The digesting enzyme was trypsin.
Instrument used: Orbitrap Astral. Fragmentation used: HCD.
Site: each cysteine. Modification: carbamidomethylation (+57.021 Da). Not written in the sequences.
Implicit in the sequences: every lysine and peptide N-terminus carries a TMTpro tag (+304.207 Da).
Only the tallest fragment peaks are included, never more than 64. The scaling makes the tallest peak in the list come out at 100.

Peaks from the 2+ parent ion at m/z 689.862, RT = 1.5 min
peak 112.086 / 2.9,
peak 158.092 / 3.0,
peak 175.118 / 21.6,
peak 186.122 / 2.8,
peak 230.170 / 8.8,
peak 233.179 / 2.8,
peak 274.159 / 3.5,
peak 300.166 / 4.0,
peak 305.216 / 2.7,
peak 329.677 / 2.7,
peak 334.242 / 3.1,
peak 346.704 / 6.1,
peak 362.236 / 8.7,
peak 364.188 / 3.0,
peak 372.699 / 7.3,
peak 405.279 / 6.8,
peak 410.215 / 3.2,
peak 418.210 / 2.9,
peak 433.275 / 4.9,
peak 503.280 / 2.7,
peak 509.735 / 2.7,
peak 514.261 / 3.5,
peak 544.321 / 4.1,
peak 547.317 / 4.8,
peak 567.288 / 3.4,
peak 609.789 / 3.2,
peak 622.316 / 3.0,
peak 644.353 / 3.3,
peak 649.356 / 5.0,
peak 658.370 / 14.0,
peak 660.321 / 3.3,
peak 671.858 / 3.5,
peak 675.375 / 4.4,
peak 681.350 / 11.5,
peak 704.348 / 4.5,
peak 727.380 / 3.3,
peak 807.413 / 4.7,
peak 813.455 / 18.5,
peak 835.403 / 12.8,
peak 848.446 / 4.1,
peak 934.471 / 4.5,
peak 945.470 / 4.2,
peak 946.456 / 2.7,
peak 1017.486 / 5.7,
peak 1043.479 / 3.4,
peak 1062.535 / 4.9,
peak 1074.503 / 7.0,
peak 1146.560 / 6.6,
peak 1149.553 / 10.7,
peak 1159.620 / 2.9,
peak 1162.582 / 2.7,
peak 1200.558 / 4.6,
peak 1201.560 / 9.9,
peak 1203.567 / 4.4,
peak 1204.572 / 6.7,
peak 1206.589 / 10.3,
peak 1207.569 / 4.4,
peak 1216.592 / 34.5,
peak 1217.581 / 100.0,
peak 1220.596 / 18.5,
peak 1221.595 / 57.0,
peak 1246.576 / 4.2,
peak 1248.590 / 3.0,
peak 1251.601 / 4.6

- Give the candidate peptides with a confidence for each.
  GANQCVQAAR - almost certain

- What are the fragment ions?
  immonium R-NH3 (112.09) | y1-NH3 (158.09) | y1 (175.12) | y3-NH3 (300.17) | cleaved tag (305.22) | a1 (334.24) | b1 (362.24) | a2 (405.28) | b2 (433.28) | y5 (544.32) | b3 (547.32) | b4 (675.38) | precursor-NH3^2 (681.35) | y6 (704.35) | a5 (807.41) | b5 (835.40) | b6 (934.47) | y8 (946.46) | y9 (1017.49) | b7 (1062.54)

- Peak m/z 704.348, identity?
  The peak at m/z 704.348 belongs to y6, i.e. the last 6 residues (CVQAAR), charge 1+.

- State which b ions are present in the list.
  b1, b2, b3, b4, b5, b6 and b7.

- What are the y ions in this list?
  y1, y5, y6, y8 and y9.

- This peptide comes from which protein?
  Ribokinase (RBKS, Q9H477), residues 55 to 64.